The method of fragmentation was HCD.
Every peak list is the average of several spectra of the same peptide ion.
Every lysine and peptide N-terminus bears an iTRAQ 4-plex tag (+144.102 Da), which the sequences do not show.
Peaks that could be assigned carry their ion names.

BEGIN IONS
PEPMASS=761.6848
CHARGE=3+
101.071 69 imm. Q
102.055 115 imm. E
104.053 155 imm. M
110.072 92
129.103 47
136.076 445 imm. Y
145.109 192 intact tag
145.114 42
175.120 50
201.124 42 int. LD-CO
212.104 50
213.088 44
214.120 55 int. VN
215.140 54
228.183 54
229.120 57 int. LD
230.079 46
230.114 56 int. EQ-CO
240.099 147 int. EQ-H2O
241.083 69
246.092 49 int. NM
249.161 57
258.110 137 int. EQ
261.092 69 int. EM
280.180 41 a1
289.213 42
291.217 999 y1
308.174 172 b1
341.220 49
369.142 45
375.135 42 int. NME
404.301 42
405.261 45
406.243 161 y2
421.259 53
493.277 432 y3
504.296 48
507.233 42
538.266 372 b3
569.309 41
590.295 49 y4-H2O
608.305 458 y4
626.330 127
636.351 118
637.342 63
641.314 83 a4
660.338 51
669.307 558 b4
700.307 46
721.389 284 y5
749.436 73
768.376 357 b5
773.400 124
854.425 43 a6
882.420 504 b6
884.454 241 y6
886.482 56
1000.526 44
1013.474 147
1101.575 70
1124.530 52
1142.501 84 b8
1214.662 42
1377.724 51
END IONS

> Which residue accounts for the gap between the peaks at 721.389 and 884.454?
The observed gap, 163.065, agrees with the residue mass of tyrosine (Y), 163.063.

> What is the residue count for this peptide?
It has 16 residues.

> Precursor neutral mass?
2282.033 Da = 3 × (m/z − 1.00728).

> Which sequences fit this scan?
YTEMVNMEQEYLDSDK (99%)

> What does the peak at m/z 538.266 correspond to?
m/z 538.266 corresponds to b3, i.e. the first 3 residues (YTE), charge 1+.

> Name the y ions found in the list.
y1, y2, y3, y4, y5 and y6.

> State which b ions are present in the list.
b1, b3, b4, b5, b6 and b8.